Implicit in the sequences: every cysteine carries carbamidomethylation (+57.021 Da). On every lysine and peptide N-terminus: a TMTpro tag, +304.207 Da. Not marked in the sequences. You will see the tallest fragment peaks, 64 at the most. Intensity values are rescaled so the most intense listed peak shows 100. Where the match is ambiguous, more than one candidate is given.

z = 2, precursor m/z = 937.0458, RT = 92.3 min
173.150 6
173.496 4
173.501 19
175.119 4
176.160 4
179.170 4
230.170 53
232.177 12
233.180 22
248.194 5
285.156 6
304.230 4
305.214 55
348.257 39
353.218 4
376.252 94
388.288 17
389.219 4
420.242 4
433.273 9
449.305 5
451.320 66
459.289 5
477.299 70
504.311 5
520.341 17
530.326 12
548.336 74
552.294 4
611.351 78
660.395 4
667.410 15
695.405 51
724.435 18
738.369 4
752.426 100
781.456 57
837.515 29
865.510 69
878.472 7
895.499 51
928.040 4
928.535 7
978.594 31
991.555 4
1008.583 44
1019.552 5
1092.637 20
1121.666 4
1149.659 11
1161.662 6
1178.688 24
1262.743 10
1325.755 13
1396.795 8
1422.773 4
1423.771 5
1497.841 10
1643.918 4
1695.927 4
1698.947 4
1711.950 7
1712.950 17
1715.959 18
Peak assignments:
451.320  y1
611.351  y2
724.435  y3
781.456  y4
895.499  y5
1008.583  y6
1121.666  y7
1178.688  y8
1325.755  y9
1396.795  y10
1497.841  y11
376.252  b1
477.299  b2
548.336  b3
695.405  b4
752.426  b5
865.510  b6
978.594  b7
1092.637  b8
1149.659  b9
1262.743  b10
1422.773  b11
878.472  y5-NH3
991.555  y6-NH3
1161.662  y8-NH3
459.289  b2-H2O
530.326  b3-H2O
348.257  a1
449.305  a2
520.341  a3
667.410  a4
837.515  a6
928.040  parent-H2O^2+
928.535  parent-NH3^2+
285.156  internal-LNG
389.219  internal-AFGI
305.214  tag ion
1423.771  b11 M+1
Top hit: ATAFGILNGLCK
Estimated confidence: confident, 99%
Mods: only the fixed ones; Chemical formula: C72[13C]14H143N17[15N]4O22S; Intensity explained: 82%; Cleavages seen: 11 of 11; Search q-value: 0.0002; Protein: Synaptic vesicle glycoprotein 2B (Sv2b, Q63564); Residues: 624-635; Observed mass: 1872.077 Da; Residues the ladder does not order: none

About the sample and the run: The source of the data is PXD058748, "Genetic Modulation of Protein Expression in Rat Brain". Sample: Rattus norvegicus. Experimental condition: material: whole brain. Cleavage enzyme: trypsin. Instrument = Orbitrap Fusion; fragmentation = HCD.